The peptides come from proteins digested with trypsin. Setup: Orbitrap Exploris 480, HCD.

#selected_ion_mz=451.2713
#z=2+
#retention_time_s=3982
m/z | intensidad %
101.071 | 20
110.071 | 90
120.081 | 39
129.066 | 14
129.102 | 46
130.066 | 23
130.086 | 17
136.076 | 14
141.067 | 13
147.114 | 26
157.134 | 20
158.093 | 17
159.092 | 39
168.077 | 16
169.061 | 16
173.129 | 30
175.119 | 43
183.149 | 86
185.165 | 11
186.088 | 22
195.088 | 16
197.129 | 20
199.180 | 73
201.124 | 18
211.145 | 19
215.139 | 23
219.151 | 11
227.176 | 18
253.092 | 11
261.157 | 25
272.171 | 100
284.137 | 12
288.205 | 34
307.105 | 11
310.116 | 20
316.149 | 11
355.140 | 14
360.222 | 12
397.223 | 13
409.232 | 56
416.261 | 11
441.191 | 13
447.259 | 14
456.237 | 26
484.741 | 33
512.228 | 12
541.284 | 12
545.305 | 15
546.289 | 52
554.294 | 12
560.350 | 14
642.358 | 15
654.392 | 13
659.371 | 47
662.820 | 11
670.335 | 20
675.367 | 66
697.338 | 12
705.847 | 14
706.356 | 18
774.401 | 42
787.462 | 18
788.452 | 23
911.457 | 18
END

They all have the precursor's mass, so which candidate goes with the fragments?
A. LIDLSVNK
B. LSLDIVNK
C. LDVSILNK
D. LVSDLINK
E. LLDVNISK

A, that is, LIDLSVNK. The counts of b and y ions that match are 8 for A, 5 for B, 3 for C, 3 for D and 5 for E.

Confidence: almost certain
Peak labels: y1 147.114, y2 261.157, y3 360.222, y4 447.259, y5 560.350, y6 675.367, y7 788.452, b2 227.176, y1-H2O 129.102, y1-NH3 130.086, a2 199.180